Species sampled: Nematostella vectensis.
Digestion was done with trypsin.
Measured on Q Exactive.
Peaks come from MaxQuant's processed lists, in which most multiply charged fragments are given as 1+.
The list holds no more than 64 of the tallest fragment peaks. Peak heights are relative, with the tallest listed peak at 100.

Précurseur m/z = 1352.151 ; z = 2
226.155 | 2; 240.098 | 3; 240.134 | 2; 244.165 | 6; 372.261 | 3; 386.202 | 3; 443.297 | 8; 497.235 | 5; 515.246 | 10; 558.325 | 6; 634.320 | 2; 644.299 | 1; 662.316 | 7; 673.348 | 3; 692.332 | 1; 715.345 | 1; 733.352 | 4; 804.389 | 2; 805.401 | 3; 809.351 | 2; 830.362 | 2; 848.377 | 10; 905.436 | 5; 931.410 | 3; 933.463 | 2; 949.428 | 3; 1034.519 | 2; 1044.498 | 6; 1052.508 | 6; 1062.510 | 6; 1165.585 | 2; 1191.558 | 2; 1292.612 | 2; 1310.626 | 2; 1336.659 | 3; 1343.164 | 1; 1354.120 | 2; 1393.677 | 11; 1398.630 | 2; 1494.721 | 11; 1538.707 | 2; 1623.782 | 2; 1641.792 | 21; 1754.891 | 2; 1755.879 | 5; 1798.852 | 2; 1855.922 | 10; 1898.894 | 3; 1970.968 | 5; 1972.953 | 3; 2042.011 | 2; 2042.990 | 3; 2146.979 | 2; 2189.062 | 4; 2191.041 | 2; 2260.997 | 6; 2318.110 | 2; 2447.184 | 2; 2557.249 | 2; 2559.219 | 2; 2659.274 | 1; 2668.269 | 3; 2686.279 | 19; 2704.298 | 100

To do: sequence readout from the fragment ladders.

Given a precursor m/z of 1352.151 and a charge of 2+, the neutral mass equals 2702.287 Da.

y ions, from the C-terminus, starting at water plus a proton (19.018):
y2 244.165: +225.147 = a gap that could be K + P
y3 372.261: +128.096 = K
y4 443.297: +71.036 = A
y5 558.325: +115.028 = D
y6 673.348: +115.023 = D
y7 804.389: +131.041 = M
y8 905.436: +101.047 = T
y9 1052.508: +147.072 = F
y10 1165.585: +113.077 = L/I
y12 1336.659: +171.074 = a gap that could be G + N
y13 1393.677: +57.018 = G
y14 1494.721: +101.044 = T
y15 1641.792: +147.071 = F
y16 1754.891: +113.099 = L/I
y17 1855.922: +101.031 = T
y18 1970.968: +115.046 = D
y19 2042.011: +71.043 = A
y20 2189.062: +147.051 = F
y21 2318.110: +129.048 = E
MH+ minus the last y ion: 385.18 = an unread stretch

Starting from a proton (1.007), the b series reads from the N-terminus:
b 386.202: +385.195 = an unread stretch
b 515.246: +129.044 = E
b 662.316: +147.070 = F
b 733.352: +71.036 = A
b 848.377: +115.025 = D
b 949.428: +101.051 = T
b 1062.510: +113.082 = L/I
b 1310.626: +248.116 = a gap that could be F + T
b 1538.707: +228.081 = a gap that could be M + P, or N + N
b 1798.852: +260.145 = a gap that could be F + L/I
b 2260.997: +462.145 = an unread stretch

Sequence with mass gaps: (385.195 Da)EFADTLFTG(171.074 Da)LFTMDDAK(225.147 Da). Any L could be I.

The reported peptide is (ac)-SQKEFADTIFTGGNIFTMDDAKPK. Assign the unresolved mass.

(ac)-SQK weighs 385.196, for the gap of 385.195.
GN weighs 171.064, for the gap of 171.074.
PK weighs 225.148, for the gap of 225.147.
Calculated mass 2702.290 Da; observed 2702.287 Da.

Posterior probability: 99%
Fragment assignments:
m/z 244.165: y2
m/z 372.261: y3
m/z 443.297: y4
m/z 558.325: y5
m/z 673.348: y6
m/z 804.389: y7
m/z 905.436: y8
m/z 1052.508: y9
m/z 1165.585: y10
m/z 1336.659: y12
m/z 1393.677: y13
m/z 1494.721: y14
m/z 1641.792: y15
m/z 1754.891: y16
m/z 1855.922: y17
m/z 1970.968: y18
m/z 2042.011: y19
m/z 2189.062: y20
m/z 2318.110: y21
m/z 386.202: b3
m/z 515.246: b4
m/z 662.316: b5
m/z 733.352: b6
m/z 848.377: b7
m/z 949.428: b8
m/z 1062.510: b9
m/z 1310.626: b11
m/z 1538.707: b14
m/z 1798.852: b16
m/z 2260.997: b20
m/z 226.155: y2-H2O
m/z 1623.782: y15-H2O
m/z 2557.249: y23-NH3
m/z 240.098: b2-H2O
m/z 497.235: b4-H2O
m/z 644.299: b5-H2O
m/z 715.345: b6-H2O
m/z 830.362: b7-H2O
m/z 931.410: b8-H2O
m/z 1044.498: b9-H2O
m/z 1191.558: b10-H2O
m/z 1292.612: b11-H2O
m/z 634.320: a5
m/z 1034.519: a9
m/z 1343.164: precursor-H2O^2